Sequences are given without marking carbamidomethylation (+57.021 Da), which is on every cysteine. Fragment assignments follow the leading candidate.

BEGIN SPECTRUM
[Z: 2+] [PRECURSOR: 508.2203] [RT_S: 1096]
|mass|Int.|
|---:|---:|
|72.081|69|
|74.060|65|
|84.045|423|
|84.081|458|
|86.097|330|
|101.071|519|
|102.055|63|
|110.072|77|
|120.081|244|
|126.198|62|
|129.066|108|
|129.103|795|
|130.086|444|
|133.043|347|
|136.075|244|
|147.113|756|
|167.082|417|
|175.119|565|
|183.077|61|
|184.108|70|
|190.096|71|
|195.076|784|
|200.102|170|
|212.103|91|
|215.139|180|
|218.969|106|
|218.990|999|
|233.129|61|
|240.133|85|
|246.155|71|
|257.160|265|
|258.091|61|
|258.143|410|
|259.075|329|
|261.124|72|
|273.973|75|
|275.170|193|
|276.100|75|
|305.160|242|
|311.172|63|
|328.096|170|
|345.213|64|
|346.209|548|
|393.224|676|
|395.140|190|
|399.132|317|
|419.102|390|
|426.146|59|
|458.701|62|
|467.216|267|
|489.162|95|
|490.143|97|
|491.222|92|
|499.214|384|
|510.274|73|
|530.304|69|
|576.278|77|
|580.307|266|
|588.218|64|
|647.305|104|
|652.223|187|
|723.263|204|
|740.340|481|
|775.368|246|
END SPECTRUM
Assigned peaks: 129.103 y1-H2O+, 147.113 y1+, 346.209 y3+, 101.071 a1+, 740.340 y6+, 84.081 Imm-K-NH3, 130.086 y1-NH3+, 84.045 Imm-Q-NH3, 258.143 y2-NH3+, 419.102 b3-NH3+, 499.214 precursor-H2O++, 133.043 Imm-C(cam), 259.075 b2-NH3+, 580.307 y5+, 257.160 y2-H2O+, 136.075 Imm-Y, 723.263 b6-H2O+, 275.170 y2+, 395.140 int CAY, 652.223 b5-H2O+, 490.143 b4-NH3+, 489.162 b4-H2O+, 212.103 b2-CH4SO+, 276.100 b2+, 258.091 b2-H2O+
Candidates:
1. QM(ox)CAYAQK, 99%
PTMs: oxidation on M2
Bond coverage: 5 of 7
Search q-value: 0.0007
Protein: Triosephosphate isomerase (Tpi, P29613)
Taxon: Drosophila melanogaster

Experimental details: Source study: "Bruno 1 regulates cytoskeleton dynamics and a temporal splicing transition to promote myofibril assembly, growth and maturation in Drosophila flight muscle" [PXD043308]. Species: Drosophila melanogaster. Recorded for this sample: material: flight muscle. The digesting enzyme was trypsin. Fragmentation was carried out by HCD, with Q Exactive HF as the instrument.